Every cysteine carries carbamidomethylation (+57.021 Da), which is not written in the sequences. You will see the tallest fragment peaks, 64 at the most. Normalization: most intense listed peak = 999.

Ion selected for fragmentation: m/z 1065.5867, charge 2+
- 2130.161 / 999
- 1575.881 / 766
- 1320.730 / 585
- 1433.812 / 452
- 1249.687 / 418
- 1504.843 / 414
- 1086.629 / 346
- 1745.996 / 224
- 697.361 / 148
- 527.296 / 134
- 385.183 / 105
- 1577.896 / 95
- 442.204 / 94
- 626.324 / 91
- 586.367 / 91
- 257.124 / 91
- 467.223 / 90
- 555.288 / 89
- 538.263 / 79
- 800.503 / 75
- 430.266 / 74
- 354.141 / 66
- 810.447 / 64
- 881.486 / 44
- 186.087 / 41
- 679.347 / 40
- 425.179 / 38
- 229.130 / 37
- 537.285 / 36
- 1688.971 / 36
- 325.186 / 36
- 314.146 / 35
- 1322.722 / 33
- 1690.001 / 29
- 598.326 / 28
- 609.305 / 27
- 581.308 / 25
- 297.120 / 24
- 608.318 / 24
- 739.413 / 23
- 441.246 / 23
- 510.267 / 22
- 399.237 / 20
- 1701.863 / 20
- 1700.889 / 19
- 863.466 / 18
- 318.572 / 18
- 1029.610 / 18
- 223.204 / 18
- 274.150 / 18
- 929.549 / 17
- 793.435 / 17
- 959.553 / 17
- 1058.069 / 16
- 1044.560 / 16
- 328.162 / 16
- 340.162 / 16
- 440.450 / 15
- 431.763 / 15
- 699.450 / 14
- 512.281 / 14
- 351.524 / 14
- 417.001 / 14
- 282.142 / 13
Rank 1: AGGAQGIAALAYGTQTIRPVSK (prob. 0.99)
Molecular formula: C93H156N28O29
Theoretical neutral mass: 2129.1593 Da
Bond coverage: 15 of 21
From protein: Histidinol dehydrogenase (hisD, A0A060HU31)
Protein positions: 189-210
Fragment matches:
mz,ion
186.087,b3
229.130,a4
257.124,b4
314.146,GGAQ internal
385.183,b5
425.179,b6-NH3
430.266,y4
442.204,b6
527.296,a7
537.285,b7-H2O
538.263,b7-NH3
555.288,b7
586.367,y5
598.326,a8
608.318,b8-H2O
609.305,b8-NH3
626.324,b8
679.347,b9-H2O
697.361,b9
699.450,y6
800.503,y7
810.447,b10
863.466,b11-H2O
881.486,b11
1029.610,y9
1044.560,b12
1086.629,y10
1249.687,y11
1320.730,y12
1433.812,y13
1504.843,y14
1575.881,y15
1688.971,y16
1700.889,b18
1745.996,y17
2130.161,prec

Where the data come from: Sample from Nitrososphaera viennensis EN76. Experimental condition: strain: EN76; material: cells; treatment: copper limitation (TETA chelator); time: 13 days; extract: TRIzol protein extract. Enzyme: trypsin. The instrument used was Q Exactive Plus. Where isotope peaks gave a fragment's charge, it was converted to its singly charged m/z.